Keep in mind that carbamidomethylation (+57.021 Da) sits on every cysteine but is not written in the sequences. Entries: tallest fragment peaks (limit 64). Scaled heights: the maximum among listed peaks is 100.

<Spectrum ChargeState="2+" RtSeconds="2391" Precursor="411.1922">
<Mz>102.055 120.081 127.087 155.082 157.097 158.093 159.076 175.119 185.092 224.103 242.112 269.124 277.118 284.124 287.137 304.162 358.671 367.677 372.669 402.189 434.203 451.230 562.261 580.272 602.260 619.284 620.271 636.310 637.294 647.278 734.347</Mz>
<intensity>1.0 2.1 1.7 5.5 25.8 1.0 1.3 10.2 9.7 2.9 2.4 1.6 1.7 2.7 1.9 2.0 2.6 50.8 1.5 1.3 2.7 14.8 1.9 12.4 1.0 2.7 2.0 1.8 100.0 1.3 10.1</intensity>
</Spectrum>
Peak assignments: y1 +R = 175.119; y2 +Q[+0.9840] = 304.162; y3 +F = 451.230; y4 +E = 580.272; y5 +G = 637.294; y6 +P = 734.347; y6++ = 367.677; b2 +SP = 185.092; b3 +G = 242.112; y1-NH3 = 158.093; y2-NH3 = 287.137; y3-NH3 = 434.203; y4-H2O = 562.261; y5-H2O = 619.284; y5-NH3 = 620.271; y6-H2O++ = 358.671; b3-H2O = 224.103; a2 = 157.097; prec-H2O++ = 402.189; int. PG-CO = 127.087; int. PG = 155.082; int. EF = 277.118; int. PGE = 284.124; Imm-E = 102.055; Imm-F = 120.081
Leading candidate: SPGEFQ[+0.9840]R
ID confidence: confident
Molecular formula: C35H52N10O13
Monoisotopic mass: 820.3715 Da
Mass error: -2.0 ppm
Matched intensity: 97%
Cleavages seen: 6 of 6
Source protein: Prohibitin-2 (PHB2, P50085)
Protein positions: 4-10
Measured neutral mass: 820.370 Da
Order not fixed by the main ion series: none

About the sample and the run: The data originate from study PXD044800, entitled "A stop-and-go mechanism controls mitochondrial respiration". The sample under study is from Saccharomyces cerevisiae. Recorded for this sample: material: mitochondria. The enzyme used for digestion was trypsin. Data acquired on Orbitrap Exploris 480.